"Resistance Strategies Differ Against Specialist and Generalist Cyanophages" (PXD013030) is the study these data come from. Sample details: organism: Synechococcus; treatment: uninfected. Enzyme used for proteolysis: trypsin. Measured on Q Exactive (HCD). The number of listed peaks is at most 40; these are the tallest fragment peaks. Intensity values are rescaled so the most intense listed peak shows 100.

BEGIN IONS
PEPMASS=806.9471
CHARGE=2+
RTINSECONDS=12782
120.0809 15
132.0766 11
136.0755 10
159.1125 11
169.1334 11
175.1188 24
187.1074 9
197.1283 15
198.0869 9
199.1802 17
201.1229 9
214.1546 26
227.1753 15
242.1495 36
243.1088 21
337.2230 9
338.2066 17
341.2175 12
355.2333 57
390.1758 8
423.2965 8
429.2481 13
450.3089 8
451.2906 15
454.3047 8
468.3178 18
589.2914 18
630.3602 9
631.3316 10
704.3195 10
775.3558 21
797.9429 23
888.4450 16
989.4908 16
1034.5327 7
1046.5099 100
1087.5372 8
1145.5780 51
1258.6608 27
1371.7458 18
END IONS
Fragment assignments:
175.1188 → y1 +R
589.2914 → y5
704.3195 → y6 +D
775.3558 → y7 +A
888.4450 → y8 +L
989.4908 → y9 +T
1046.5099 → y10 +G
1145.5780 → y11 +V
1258.6608 → y12 +L
1371.7458 → y13 +L
242.1495 → b2 +QL
355.2333 → b3 +L
468.3178 → b4 +L
337.2230 → b3-H2O
338.2066 → b3-NH3
450.3089 → b4-H2O
451.2906 → b4-NH3
214.1546 → a2
797.9429 → precursor-H2O^2
199.1802 → internal LL-CO
227.1753 → internal LL
Likeliest peptide: QLLLVGTLADAVEDR (firm)
Molecular formula: C70H121N19O24
Calculated monoisotopic mass: 1611.8832 Da
Precursor mass error: -2.2 ppm
Explained intensity: 73%
Bond coverage: 10 of 14
Neutral mass: 1611.880 Da